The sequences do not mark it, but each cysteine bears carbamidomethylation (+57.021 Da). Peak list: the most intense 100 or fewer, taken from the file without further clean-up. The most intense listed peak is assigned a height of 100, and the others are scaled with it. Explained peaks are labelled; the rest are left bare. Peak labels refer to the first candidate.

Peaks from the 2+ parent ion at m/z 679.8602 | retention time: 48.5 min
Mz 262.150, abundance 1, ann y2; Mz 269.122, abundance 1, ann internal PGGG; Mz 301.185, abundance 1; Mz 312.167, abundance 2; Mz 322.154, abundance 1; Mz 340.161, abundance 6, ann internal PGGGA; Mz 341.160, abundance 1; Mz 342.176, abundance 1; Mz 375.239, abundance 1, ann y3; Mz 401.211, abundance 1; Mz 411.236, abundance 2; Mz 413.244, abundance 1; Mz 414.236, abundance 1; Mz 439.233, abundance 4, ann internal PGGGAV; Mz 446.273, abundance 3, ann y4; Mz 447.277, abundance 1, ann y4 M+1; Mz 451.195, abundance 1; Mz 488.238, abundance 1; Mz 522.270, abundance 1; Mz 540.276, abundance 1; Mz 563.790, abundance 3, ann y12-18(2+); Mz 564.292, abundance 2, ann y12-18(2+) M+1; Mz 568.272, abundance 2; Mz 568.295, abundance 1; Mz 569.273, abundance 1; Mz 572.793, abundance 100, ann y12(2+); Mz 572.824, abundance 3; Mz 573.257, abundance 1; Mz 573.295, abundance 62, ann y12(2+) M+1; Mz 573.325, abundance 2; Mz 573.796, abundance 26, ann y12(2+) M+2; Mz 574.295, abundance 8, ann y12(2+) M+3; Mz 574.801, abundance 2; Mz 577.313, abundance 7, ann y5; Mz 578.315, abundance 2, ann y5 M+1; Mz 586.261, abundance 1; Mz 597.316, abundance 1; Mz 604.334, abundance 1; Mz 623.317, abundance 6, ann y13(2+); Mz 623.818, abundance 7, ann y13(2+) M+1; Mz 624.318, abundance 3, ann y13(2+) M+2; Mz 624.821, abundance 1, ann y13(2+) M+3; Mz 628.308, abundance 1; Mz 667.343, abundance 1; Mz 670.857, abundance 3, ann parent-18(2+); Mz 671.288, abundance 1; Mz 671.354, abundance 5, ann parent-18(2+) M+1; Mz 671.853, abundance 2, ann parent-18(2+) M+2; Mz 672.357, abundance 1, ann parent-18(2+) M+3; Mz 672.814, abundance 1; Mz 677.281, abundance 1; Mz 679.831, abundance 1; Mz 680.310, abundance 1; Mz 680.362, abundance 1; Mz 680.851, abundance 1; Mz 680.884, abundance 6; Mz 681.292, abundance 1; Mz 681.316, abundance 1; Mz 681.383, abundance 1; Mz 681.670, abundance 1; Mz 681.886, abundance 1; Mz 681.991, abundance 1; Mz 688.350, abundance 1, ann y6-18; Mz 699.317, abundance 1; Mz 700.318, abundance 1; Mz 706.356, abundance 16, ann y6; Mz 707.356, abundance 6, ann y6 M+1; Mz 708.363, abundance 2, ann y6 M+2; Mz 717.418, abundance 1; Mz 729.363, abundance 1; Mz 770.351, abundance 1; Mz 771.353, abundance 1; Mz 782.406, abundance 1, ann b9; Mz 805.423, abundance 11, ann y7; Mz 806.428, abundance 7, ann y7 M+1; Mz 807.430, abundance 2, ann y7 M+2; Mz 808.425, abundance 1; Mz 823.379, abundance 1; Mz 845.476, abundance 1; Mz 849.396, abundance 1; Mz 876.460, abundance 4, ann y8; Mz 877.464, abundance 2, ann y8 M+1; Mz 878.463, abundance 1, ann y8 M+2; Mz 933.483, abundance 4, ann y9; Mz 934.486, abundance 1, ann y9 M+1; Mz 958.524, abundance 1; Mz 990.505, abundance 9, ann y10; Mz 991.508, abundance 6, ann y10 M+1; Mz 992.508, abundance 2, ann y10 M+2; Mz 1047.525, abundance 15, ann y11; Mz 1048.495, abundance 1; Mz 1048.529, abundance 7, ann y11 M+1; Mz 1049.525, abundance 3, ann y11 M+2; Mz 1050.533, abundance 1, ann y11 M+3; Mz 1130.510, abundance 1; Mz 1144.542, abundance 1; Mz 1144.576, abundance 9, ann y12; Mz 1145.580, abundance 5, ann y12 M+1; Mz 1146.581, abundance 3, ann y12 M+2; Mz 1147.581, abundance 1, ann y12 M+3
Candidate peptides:
- LTPGGGAVEMALSR: 0.99
Molecular formula: C57H99N17O19S; Calculated mass: 1357.7024 Da; Precursor error: +2.5 ppm; Share of listed intensity explained: 88%; Bonds covered: 12 of 13; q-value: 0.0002; Observed mass: 1357.706 Da; Stretches of unproven order: S13-R14

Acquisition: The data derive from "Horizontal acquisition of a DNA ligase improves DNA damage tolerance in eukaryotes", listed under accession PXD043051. Species: Adineta vaga. Sample details: material: whole animal soluble protein extract. Cleaved with trypsin. What were the spectra measured on? timsTOF Pro.